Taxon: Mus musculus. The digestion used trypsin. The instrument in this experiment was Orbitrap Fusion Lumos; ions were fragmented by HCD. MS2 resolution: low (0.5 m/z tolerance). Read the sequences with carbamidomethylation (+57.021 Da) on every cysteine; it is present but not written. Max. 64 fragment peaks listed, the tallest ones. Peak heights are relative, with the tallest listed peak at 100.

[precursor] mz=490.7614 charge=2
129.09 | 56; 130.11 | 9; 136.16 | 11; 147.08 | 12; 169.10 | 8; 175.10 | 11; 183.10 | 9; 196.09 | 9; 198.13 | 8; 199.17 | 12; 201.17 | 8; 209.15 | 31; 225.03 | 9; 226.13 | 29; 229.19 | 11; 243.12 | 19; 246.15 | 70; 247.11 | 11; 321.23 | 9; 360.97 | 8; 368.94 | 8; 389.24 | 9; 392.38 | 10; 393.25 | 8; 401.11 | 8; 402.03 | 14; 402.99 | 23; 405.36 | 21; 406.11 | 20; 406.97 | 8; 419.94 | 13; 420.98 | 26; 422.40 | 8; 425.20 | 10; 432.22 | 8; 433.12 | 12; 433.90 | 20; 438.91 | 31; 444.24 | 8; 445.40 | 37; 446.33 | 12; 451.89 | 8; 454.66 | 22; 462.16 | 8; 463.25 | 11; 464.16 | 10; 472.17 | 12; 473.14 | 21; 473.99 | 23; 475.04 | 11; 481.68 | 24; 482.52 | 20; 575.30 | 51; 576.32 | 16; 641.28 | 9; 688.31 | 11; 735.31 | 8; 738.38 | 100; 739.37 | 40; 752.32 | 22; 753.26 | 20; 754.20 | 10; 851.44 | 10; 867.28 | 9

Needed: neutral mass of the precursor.
A neutral mass of 979.508 Da follows from (m/z − 1.00728) × 2.

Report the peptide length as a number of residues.
It has 8 residues.

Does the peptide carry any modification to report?
No modification to report.

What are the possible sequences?
NKYTLDAR
Confidence: 99%

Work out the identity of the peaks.
175.10 y1, 246.15 y2, 575.30 y5, 738.38 y6, 433.90 y7^2+, 243.12 b2, 735.31 b6, 225.03 b2-18, 226.13 b2-17, 389.24 b3-17, 481.68 precursor-18^2+, 136.16 Imm-Y, 576.32 y5 isotope, 739.37 y6 isotope